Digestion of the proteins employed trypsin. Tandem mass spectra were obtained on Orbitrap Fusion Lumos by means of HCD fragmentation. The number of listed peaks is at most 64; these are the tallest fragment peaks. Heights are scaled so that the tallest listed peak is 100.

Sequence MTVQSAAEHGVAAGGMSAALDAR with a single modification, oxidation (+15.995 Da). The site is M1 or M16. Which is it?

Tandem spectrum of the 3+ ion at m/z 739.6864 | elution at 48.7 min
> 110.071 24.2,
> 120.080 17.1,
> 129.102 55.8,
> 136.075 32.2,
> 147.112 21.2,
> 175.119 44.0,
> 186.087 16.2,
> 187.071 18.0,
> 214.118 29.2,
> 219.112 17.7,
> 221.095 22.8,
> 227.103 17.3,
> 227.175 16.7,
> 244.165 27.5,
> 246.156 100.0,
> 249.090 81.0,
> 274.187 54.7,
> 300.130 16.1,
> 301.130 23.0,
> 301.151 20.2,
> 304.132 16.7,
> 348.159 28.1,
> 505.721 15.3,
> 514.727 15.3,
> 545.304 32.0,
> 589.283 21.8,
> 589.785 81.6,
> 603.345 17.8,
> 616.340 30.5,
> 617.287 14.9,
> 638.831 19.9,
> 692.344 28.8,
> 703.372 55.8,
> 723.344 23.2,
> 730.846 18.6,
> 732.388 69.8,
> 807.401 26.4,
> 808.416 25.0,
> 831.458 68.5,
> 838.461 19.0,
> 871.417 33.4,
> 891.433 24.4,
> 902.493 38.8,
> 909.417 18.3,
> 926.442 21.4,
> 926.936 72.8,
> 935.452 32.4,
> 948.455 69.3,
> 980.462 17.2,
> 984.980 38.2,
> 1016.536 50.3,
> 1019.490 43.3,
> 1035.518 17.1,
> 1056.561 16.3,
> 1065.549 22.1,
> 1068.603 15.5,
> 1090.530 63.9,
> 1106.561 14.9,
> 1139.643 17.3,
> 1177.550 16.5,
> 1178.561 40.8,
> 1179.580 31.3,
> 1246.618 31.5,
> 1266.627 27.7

The evidence from b2+ at 249.090, y10+ at 948.455 and y12+ at 1090.530 fits M1 and not M16. The modification is assigned to M1: M(+15.99)TVQSAAEHGVAAGGMSAALDAR.

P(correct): 99%
Labelled peaks:
- 110.071: imm(H)
- 175.119: y1+
- 186.087: int AGG
- 187.071: int DA
- 221.095: a2+
- 246.156: y2+
- 249.090: b2+
- 348.159: b3+
- 505.721: b10-H2O++
- 514.727: b10++
- 545.304: y5+
- 616.340: y6+
- 692.344: y15++
- 703.372: y7+
- 871.417: y19++
- 891.433: y9+
- 926.442: y20-H2O++
- 926.936: y20-NH3++
- 935.452: y20++
- 948.455: y10+
- 984.980: y21++
- 1019.490: y11+
- 1090.530: y12+
- 1246.618: y14+